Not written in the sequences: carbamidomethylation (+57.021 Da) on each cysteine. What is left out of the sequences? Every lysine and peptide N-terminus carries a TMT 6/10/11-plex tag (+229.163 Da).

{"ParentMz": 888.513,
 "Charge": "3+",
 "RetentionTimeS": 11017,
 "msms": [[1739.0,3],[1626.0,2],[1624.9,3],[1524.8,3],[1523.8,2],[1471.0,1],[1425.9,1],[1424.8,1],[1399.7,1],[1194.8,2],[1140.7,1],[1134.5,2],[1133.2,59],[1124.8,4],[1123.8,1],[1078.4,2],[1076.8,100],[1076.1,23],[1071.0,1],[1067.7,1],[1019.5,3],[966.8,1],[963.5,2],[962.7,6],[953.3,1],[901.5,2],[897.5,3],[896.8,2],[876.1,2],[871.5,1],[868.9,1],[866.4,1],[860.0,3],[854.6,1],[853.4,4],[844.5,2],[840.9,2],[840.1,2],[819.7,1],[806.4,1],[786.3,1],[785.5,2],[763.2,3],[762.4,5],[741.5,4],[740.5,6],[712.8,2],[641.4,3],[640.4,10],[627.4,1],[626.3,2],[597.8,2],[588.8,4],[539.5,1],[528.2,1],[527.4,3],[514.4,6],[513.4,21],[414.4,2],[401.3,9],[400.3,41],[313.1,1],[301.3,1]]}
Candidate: AILLPQETVDDVSSLLNILPQR
Chance of being right: 99%
Molecular formula: C116[13C]4H204N29[15N]O37
Theoretical neutral mass: 2662.5108 Da
Matched intensity: 40%
Cleavages seen: 9 of 21
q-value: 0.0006
Stretches of unproven order: A1-L3, P5-D11, S13-L15, P20-R22
Fragment matches: 400.3 [y3] | 513.4 [y4] | 626.3 [y5] | 740.5 [y6] | 853.4 [y7] | 527.4 [b3] | 640.4 [b4] | 1424.8 [b11] | 1523.8 [b12] | 762.4 [b12^2] | 962.7 [b16^2] | 1019.5 [b17^2] | 1076.1 [b18^2] | 401.3 [y3 M+1] | 514.4 [y4 M+1] | 528.2 [b3 M+1] | 627.4 [y5 M+1] | 641.4 [b4 M+1] | 741.5 [y6 M+1] | 854.6 [y7 M+1]

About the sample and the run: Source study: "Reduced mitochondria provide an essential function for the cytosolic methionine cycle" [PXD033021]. The sample is from Paratrimastix pyriformis. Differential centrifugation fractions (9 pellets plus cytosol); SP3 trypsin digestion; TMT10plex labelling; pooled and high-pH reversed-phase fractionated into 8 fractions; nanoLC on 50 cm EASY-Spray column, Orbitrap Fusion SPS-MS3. Conditions of this sample: material: cells; tmt channels: differential centrifugation subcellular fractions (LOPIT). For digestion, trypsin was used. The instrument in this experiment was Orbitrap Fusion; ions were fragmented by CID. Fragment tolerance: 0.5 m/z.